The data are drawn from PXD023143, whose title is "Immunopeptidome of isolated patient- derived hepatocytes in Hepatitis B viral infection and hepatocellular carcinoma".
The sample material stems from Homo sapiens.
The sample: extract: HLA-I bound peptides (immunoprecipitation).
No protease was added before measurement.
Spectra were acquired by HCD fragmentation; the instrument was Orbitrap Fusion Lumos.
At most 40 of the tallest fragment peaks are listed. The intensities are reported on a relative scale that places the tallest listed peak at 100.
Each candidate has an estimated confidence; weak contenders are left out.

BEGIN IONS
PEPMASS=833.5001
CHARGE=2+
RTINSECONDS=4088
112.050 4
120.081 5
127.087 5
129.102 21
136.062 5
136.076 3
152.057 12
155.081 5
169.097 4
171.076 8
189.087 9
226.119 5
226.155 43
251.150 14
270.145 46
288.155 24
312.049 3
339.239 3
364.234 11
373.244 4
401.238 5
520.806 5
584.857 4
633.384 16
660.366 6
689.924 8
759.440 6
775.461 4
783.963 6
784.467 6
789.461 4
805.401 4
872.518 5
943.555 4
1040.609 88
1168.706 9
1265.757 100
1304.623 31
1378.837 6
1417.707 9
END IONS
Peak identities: [(660.37, "y6"), (759.44, "y7 +V"), (872.52, "y8 +L"), (943.56, "y9 +A"), (1040.61, "y10 +P"), (520.81, "y10^2+"), (1168.71, "y11 +K"), (584.86, "y11^2+"), (1265.76, "y12 +P"), (633.38, "y12^2+"), (1378.84, "y13 +L"), (689.92, "y13^2+"), (189.09, "b2 +TS"), (288.16, "b3 +V"), (401.24, "b4 +L"), (171.08, "b2-18"), (270.15, "b3-18"), (373.24, "a4"), (169.10, "internal-PA"), (226.16, "internal-PK"), (339.24, "internal-LPK")]
Peptide candidates:
1) TSVLPKPALVASRVEV, probability 0.99
Explained intensity: 72%
Backbone bonds with an ion: 9 of 15
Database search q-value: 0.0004
Protein match: Carbamoyl-phosphate synthase [ammonia], mitochondrial (CPS1, P31327)
Organism: Homo sapiens
Precursor neutral mass: 1664.986 Da
Stretches of unproven order: T1-S2, A11-V16